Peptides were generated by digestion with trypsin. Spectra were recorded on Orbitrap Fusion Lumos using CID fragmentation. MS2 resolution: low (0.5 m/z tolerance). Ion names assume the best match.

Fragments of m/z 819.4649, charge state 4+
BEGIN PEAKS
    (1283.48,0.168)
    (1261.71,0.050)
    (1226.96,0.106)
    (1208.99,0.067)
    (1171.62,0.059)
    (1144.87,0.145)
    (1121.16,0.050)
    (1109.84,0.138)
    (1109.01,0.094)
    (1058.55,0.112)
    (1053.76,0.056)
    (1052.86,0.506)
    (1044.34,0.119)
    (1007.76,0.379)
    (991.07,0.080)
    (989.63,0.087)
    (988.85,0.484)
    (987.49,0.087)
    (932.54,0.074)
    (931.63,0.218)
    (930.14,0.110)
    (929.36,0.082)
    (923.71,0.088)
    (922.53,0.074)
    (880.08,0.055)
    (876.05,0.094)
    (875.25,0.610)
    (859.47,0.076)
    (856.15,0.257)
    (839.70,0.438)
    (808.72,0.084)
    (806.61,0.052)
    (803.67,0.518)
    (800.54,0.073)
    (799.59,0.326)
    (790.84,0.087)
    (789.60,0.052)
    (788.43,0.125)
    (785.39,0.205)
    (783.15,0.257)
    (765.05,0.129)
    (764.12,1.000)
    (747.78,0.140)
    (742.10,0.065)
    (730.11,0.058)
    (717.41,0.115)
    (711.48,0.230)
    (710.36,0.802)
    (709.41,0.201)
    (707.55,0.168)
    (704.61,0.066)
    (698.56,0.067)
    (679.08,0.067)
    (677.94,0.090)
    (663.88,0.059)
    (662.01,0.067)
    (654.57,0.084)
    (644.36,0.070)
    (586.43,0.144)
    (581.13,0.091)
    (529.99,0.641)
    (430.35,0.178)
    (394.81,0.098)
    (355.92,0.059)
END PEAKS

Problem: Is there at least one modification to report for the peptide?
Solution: The answer is yes: a TMT 6/10/11-plex tag on the N-terminus and oxidation on M16.

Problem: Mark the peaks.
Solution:
710.36: y6
355.92: y6²⁺
922.53: y8 +VI
1261.71: y11 +PEL
709.41: y12²⁺ +R
783.15: y13²⁺ +M[Oxidation]
839.70: y14²⁺ +L
875.25: y15²⁺ +A
931.63: y16²⁺ +L
988.85: y17²⁺ +N
1052.86: y18²⁺ +Q
1109.01: y19²⁺ +L
1144.87: y20²⁺ +A
1208.99: y21²⁺ +Q
717.41: b5
788.43: b6 +A
859.47: b7 +A
430.35: b7²⁺
987.49: b8 +Q
1058.55: b9 +A
529.99: b9²⁺
1171.62: b10 +L
586.43: b10²⁺
707.55: b12²⁺ +QN
799.59: b14²⁺ +LA
856.15: b15²⁺ +L
929.36: b16²⁺ +M[Oxidation]
1007.76: b17²⁺ +R
1226.96: b21²⁺
1283.48: b22²⁺ +I
711.48: y6 13C
789.60: b6 13C

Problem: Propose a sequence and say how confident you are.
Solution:
  [TMT6plex]-TGSLEAAQALQNLALM[Oxidation]RPELVIPPVLER	0.99